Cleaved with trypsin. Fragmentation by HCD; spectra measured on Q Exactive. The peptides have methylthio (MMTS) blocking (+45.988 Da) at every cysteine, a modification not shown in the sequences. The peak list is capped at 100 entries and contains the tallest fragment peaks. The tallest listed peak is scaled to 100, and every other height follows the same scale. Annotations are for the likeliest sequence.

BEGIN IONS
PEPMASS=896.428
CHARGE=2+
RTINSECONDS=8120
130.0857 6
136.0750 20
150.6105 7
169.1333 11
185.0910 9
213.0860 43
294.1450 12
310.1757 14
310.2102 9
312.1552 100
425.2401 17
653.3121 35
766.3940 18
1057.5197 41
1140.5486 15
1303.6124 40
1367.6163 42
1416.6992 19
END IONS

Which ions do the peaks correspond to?
y(1)-NH3 at 130.0857, Imm-Y at 136.0750, a(2) at 185.0910, b(2) at 213.0860, b(3)-H2O at 294.1450, y(2) at 310.1757, PVL internal at 310.2102, b(3) at 312.1552, b(4) at 425.2401, y(5) at 653.3121, y(6) at 766.3940, y(8) at 1057.5197, y(9)-CH4SO at 1140.5486, y(10)-CH4SO at 1303.6124, y(10) at 1367.6163, y(11)-CH4SO at 1416.6992

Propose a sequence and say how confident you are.
1. DPVLYM[Oxidation]YQLLDDYK, probability 99%

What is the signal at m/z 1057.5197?
Ion: y(8). m/z: 1057.5197. Corresponds to the last 8 residues (YQLLDDYK), charge 1+.